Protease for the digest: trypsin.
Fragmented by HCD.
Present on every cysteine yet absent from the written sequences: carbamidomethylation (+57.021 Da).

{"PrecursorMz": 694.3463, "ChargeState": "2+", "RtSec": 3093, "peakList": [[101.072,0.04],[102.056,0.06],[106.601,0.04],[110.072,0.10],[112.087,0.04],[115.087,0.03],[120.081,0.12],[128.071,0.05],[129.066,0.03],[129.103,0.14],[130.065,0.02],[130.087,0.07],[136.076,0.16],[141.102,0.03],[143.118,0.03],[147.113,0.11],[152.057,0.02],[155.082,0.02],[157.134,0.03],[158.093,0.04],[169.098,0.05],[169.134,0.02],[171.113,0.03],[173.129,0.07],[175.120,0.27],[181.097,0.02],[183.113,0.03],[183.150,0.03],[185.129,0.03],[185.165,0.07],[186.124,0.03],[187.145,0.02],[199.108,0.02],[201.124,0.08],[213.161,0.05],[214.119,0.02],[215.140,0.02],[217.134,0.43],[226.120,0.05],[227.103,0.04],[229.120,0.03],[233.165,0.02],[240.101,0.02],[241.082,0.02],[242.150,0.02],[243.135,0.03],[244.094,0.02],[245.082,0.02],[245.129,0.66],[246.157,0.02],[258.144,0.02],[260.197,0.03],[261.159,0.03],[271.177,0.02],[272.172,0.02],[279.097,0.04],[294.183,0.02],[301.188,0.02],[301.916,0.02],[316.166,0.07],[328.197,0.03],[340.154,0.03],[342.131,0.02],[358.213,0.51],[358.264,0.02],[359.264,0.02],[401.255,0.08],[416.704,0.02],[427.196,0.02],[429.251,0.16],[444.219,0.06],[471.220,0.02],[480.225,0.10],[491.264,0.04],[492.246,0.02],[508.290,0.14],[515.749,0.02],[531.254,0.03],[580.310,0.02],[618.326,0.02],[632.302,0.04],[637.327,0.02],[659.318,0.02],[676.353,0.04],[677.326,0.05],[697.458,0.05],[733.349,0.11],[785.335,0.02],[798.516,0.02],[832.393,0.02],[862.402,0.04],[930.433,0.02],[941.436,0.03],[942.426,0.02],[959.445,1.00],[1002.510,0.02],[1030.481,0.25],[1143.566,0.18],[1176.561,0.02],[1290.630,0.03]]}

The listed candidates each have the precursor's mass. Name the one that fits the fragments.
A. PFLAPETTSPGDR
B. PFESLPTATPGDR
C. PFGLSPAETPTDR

Option: A; peptide: PFLAPETTSPGDR. Matched b and y ion counts: 14 for A, 5 for B and 4 for C.

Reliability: 99%
Peak identities: 175.12 -> y1 | 444.22 -> y4 | 531.25 -> y5 | 632.30 -> y6 | 733.35 -> y7 | 959.45 -> y9 | 480.23 -> y9^2+ | 1030.48 -> y10 | 515.75 -> y10^2+ | 1143.57 -> y11 | 1290.63 -> y12 | 245.13 -> b2 | 358.21 -> b3 | 429.25 -> b4 | 158.09 -> y1-17 | 427.20 -> y4-17 | 941.44 -> y9-18 | 942.43 -> y9-17 | 471.22 -> y9-18^2+ | 508.29 -> b5-18 | 217.13 -> a2 | 401.26 -> a4 | 141.10 -> internal AP-28 | 155.08 -> internal PG | 157.13 -> internal LA-28 | 169.10 -> internal AP | 185.13 -> internal LA | 199.11 -> internal PE-28 | 227.10 -> internal PE | 233.17 -> internal FL-28 | 261.16 -> internal FL | 102.06 -> imm. E | 112.09 -> imm. R-17 | 120.08 -> imm. F